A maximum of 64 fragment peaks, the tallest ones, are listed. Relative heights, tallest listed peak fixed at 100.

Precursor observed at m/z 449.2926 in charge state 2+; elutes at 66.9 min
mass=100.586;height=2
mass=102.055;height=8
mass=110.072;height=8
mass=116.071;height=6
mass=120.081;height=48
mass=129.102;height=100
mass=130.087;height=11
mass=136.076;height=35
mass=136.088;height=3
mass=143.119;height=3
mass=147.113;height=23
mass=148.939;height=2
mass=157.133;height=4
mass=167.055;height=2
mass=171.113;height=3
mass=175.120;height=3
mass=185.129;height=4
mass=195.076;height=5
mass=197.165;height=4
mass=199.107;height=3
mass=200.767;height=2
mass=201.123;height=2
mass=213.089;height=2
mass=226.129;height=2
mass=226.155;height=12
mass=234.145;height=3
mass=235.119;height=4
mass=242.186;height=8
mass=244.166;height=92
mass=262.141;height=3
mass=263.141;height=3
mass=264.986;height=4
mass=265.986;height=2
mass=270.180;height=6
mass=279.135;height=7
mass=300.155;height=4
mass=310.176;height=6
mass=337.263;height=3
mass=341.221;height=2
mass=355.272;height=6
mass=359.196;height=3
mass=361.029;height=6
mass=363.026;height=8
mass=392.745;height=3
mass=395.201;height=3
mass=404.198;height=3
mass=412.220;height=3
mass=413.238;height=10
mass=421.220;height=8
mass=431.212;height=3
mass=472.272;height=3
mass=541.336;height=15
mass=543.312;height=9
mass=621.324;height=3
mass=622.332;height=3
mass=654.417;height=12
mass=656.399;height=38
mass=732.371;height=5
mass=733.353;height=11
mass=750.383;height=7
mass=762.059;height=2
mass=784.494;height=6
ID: IKLAIDPK, 99%
Formula: C42H76N10O11
Theoretical neutral mass: 896.5695 Da
Matched intensity: 56%
Backbone bonds with an ion: 7 of 7
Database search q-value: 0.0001
Protein match: D-lactate dehydrogenase [cytochrome] 1, mitochondrial (DLD1, P32891)
Residues: 559-566
Species: Saccharomyces cerevisiae
Peak identities:
mz,ion
147.113,y1
244.166,y2
359.196,y3
472.272,y4
543.312,y5
656.399,y6
784.494,y7
392.745,y7++
242.186,b2
355.272,b3
654.417,b6
129.102,y1-H2O
130.087,y1-NH3
226.155,y2-H2O
337.263,b3-H2O
300.155,internal AID
413.238,internal LAID

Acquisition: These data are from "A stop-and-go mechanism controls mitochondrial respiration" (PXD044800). The sample comes from Saccharomyces cerevisiae. Enzymatic digestion was performed using trypsin. Spectrometer: Orbitrap Exploris 480.